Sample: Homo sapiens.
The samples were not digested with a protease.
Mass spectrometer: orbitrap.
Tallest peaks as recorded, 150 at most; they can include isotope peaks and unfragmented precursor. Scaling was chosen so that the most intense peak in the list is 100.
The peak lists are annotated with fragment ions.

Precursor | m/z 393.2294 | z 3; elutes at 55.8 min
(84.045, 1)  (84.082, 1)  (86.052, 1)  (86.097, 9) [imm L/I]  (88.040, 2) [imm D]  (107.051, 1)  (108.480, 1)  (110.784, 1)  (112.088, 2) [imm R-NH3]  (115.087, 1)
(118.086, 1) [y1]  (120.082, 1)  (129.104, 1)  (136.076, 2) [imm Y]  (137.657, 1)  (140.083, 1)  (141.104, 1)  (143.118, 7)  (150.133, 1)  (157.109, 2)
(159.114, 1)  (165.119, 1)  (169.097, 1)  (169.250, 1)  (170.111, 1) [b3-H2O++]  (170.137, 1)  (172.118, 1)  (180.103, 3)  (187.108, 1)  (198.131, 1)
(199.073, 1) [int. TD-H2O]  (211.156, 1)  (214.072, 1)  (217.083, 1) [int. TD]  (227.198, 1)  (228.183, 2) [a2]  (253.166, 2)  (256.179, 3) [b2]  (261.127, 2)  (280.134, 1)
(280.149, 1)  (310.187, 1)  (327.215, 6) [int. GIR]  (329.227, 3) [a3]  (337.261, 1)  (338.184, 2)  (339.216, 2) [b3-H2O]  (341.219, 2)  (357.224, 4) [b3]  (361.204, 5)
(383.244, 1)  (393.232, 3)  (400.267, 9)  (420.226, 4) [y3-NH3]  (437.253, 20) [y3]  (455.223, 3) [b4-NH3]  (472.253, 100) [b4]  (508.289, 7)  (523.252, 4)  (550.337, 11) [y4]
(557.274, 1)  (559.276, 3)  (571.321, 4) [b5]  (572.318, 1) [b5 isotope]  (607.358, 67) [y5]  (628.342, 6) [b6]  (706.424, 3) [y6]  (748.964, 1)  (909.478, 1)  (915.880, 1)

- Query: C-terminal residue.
  Valine (V)

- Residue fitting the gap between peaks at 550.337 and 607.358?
  Spacing 57.021 -> glycine (G), residue mass 57.021.

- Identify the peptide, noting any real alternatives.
  RVTDVGIRYV, very high, 99%

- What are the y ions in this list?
  y1, y3, y4, y5 and y6.

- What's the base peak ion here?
  mz=472.253; ion=b4; description=the first 4 residues (RVTD), charge 1+

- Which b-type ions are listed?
  b2, b3, b4, b5 and b6.

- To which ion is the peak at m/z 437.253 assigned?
  The ion y3 accounts for m/z 437.253: the last 3 residues (RYV), charge 1+.